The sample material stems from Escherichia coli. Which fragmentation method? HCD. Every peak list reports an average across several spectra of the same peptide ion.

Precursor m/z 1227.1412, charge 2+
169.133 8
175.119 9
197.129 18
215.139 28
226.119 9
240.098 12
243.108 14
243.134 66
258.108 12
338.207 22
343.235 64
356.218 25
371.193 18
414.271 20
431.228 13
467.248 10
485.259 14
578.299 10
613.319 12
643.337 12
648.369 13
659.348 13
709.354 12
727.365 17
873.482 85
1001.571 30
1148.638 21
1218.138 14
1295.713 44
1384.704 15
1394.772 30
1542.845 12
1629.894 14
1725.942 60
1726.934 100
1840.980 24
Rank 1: ELLEQN(+0.98)PSFVFFKPQSFAPVK 0.99
Protein: Membrane-bound lytic murein transglycosylase A (mltA, P0A935)
Protein positions: 245-265
Organism: Escherichia coli
Fragment ions:
| m/z | ion |
|---|---|
| 169.13 | int. PV-CO |
| 197.13 | int. PV |
| 215.14 | a(2) |
| 226.12 | int. PQ |
| 240.10 | int. EQ-H2O |
| 243.13 | b(2) |
| 258.11 | int. EQ |
| 338.21 | b(3)-H2O |
| 343.24 | y(3) |
| 356.22 | b(3) |
| 371.19 | int. LEQ |
| 414.27 | y(4) |
| 431.23 | int. PSFV |
| 467.25 | b(4)-H2O |
| 485.26 | b(4) |
| 578.30 | int. PSFVF |
| 613.32 | b(5) |
| 648.37 | y(6) |
| 873.48 | y(8) |
| 1001.57 | y(9) |
| 1148.64 | y(10) |
| 1218.14 | precursor-H2O 2+ |
| 1295.71 | y(11) |
| 1394.77 | y(12) |
| 1725.94 | y(15) |
| 1726.93 | y(15) 13C |
| 1840.98 | y(16) |